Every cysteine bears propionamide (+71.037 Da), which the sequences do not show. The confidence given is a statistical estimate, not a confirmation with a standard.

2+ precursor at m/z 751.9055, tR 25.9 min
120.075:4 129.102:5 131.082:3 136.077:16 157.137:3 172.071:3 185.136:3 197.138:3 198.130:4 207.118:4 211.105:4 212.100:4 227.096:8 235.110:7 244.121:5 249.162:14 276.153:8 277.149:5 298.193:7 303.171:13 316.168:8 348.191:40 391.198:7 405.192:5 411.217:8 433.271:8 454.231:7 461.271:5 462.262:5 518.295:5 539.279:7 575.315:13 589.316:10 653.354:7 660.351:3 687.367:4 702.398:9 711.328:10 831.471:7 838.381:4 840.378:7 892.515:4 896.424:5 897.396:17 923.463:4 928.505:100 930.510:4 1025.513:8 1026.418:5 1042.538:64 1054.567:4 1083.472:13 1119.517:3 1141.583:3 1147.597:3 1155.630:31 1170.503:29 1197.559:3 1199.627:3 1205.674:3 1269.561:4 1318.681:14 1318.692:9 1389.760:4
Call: LAYINPELALEEK
Confidence: firm, 99%
Close rivals: none
Mass error: -4.2 ppm
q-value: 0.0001
Protein: Stress-induced-phosphoprotein 1 (stip1, A0A8C4I188)
Species: Dicentrarchus labrax
Neutral mass: 1501.796 Da
Residues the ladder does not order: L1-A2, P6-E7, A9-L10, E12-K13
Fragment assignments: y1-H2O 129.102; imm. Y 136.077; int(NP) 212.100; y2 276.153; b3 348.191; int(YIN) 391.198; y3 405.192; int(INPE) 454.231; b4 461.271; b5 575.315; y5 589.316; y6 702.398; y8 928.505; y9-NH3 1025.513; y9 1042.538; y10 1155.630; y11 1318.692

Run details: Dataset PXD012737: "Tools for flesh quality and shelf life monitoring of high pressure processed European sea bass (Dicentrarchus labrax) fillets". The sample is from Dicentrarchus labrax. The study tests how high pressure processing (600 MPa, 25 °C, 5 min) affects the quality and shelf life of European sea bass fillets stored at 2 °C, compared with unprocessed control fillets. Label-free SWATH-MS proteomics was run on pooled myofibrillar and sarcoplasmic protein extracts from control and processed fillets after short-term and long-term storage. Recorded for this sample: run type: pooled QC. Digestion enzyme: trypsin. Spectrometer: TripleTOF 5600.